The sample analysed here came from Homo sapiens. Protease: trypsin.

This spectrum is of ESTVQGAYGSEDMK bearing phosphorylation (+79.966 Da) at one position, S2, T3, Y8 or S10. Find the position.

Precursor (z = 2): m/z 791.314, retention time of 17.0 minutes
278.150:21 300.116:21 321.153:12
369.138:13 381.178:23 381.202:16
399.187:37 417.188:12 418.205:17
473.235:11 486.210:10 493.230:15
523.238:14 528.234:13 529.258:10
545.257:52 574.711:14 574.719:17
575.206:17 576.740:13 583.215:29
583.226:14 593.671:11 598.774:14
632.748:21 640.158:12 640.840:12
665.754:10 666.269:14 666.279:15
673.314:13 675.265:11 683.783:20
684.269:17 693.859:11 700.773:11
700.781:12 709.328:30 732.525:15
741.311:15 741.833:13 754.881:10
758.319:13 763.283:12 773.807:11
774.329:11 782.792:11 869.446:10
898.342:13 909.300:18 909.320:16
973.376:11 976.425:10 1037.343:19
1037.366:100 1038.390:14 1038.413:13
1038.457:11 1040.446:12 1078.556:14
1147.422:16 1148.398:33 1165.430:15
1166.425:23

With the modification on Y8 there is a fit to y6 at 666.279 and b9 at 973.376; with it on S10 there is not. There is a fit between b5 at 545.257, y10++ at 583.215 and y9 at 1037.366 and Y8, and none between b5 at 545.257, y10++ at 583.215 and y9 at 1037.366 and T3. Localization to Y8 is in line with b5 at 545.257, y10++ at 583.215 and y9 at 1037.366; localization to S2 is not. The modification sits at Y8, so the peptide is ESTVQGAY[Phospho]GSEDMK.

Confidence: 99%
Peak assignments: 278.150: y2; 666.279: y6; 909.300: y7; 1037.366: y9; 1165.430: y10; 583.215: y10++; 632.748: y11++; 545.257: b5; 673.314: b7; 973.376: b9; 1147.422: y10-H2O; 1148.398: y10-NH3; 574.711: y10-NH3++; 300.116: b3-H2O; 399.187: b4-H2O; 528.234: b5-NH3; 898.342: b8-H2O; 782.792: prec-NH3++